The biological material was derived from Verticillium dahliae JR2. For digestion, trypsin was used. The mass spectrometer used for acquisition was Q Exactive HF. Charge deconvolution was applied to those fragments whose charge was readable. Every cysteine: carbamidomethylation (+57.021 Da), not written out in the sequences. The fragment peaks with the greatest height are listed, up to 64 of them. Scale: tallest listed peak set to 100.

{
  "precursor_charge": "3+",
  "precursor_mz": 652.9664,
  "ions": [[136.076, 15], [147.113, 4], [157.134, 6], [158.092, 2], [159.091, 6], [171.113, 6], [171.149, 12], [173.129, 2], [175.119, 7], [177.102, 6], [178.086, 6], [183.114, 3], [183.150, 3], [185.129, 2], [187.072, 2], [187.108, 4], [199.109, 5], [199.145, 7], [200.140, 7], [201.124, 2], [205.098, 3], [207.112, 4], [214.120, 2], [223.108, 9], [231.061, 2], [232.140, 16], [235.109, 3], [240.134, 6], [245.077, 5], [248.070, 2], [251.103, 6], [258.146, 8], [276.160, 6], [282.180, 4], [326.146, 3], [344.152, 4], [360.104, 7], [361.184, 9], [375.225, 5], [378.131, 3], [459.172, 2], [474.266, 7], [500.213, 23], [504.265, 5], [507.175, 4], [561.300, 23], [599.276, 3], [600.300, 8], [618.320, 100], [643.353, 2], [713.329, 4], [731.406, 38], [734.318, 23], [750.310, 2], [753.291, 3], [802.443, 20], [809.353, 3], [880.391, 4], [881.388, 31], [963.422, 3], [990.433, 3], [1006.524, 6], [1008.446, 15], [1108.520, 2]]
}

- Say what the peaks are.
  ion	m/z
y1 +K	147.113
y2 +E	276.160
y3 +V	375.225
y4 +E	504.265
y6 +DD	734.318
y7 +F	881.388
y9 +NI	1108.520
b2 +YS	251.103
b6	750.310
b8 +VN	963.422
y2-H2O	258.146
a2	223.108
internal DDE	360.104
internal FDD	378.131
internal DDEV	459.172
internal PTWD	500.213
internal FDDE	507.175
internal PTWDVN	713.329
Y immonium	136.076
W immonium	159.091

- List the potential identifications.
    YSPTWDVNIFDDEVEK (prob. 0.99)

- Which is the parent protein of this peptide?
  NADP-dependent oxidoreductase domain-containing protein (VDGE_30692, A0A444RKT9), residues 306 to 321; number of other genes with the same peptide: 1.

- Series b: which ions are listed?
  b2, b6 and b8.

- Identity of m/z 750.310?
  The ion at m/z 750.310 is b6, corresponding to the first 6 residues (YSPTWD), charge 1+.

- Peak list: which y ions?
  y1, y2, y3, y4, y6, y7 and y9.